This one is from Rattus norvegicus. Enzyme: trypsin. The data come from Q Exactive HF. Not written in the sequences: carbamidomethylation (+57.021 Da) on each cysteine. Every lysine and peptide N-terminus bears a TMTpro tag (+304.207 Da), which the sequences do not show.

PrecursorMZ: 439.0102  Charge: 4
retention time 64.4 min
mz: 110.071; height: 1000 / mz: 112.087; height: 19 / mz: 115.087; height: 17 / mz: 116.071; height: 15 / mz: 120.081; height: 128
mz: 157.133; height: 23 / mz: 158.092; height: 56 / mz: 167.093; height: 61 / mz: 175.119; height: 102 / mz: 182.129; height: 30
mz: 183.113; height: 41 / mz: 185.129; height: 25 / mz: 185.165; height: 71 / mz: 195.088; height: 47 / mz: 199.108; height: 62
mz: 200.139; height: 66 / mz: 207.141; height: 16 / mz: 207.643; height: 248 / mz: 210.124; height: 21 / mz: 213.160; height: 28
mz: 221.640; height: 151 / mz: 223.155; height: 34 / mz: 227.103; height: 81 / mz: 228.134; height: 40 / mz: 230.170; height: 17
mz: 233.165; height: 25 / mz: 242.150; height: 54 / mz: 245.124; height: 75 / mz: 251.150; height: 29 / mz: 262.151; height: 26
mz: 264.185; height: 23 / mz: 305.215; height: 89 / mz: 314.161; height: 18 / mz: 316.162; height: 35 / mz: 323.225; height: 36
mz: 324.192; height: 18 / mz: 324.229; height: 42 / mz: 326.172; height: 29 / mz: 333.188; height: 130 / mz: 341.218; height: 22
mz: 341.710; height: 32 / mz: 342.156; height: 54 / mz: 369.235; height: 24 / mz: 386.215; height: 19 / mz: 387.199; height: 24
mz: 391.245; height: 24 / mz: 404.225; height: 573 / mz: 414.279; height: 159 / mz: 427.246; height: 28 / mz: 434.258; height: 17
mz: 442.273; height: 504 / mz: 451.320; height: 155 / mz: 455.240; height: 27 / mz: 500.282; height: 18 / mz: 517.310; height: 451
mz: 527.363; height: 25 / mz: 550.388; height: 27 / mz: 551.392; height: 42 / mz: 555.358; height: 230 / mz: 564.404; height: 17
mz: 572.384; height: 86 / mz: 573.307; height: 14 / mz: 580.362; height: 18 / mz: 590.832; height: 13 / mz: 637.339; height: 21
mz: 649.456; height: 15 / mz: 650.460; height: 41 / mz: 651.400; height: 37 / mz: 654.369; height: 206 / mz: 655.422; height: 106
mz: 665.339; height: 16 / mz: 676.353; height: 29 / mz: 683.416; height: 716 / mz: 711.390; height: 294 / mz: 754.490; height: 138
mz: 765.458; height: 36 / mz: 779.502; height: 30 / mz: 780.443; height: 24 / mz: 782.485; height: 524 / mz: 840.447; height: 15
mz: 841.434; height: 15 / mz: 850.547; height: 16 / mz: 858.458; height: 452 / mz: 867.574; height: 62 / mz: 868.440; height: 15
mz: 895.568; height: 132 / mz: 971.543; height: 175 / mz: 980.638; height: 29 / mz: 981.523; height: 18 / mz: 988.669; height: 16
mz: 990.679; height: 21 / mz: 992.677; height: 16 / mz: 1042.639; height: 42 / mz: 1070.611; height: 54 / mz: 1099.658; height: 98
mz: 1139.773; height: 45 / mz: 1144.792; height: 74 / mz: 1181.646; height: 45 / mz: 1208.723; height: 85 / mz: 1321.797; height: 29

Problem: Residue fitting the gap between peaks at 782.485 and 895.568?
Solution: They sit 113.083 apart, and that matches leucine or isoleucine (L/I) (residue mass 113.084).

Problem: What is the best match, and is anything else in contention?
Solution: {"HLQVIFGHLAASR": "almost certain, 99%"}

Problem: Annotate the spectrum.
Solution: imm. H (110.071); imm. R-NH3 (112.087); imm. F (120.081); LA-CO internal (157.133); y1-NH3 (158.092); GH-CO internal (167.093); y1 (175.119); LA internal (185.129); VI-CO internal (185.165); GH internal (195.088); QV-CO internal (200.139); VI internal (213.160); b1 2+ (221.640); HL-CO internal (223.155); QV internal (228.134); LQ internal (242.150); y2-NH3 (245.124); HL internal (251.150); y2 (262.151); cleaved tag (305.215); y3-NH3 (316.162); y3 (333.188); LQV internal (341.218); FGH internal (342.156); y4-H2O (386.215); y4-NH3 (387.199); y4 (404.225); a1 (414.279); b1 (442.273); IFGH internal (455.240); y5-NH3 (500.282); y5 (517.310); a2 (527.363); b2 (555.358); y11-H2O 2+ (590.832); y6-NH3 (637.339); y6 (654.369); a3 (655.422); b3 (683.416); y7 (711.390); a4 (754.490); b4-NH3 (765.458); b4 (782.485); y8-H2O (840.447); y8-NH3 (841.434); y8 (858.458); a5 (867.574); b5 (895.568); y9 (971.543); b6 (1042.639); y10 (1070.611); b7 (1099.658); y11-NH3 (1181.646)

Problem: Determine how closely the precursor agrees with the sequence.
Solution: The m/z should be 439.0103 in theory, so the error is -0.2 ppm.

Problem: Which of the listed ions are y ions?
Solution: y1, y2, y3, y4, y5, y6, y7, y8, y9 and y10.

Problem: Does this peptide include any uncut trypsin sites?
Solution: Zero missed sites.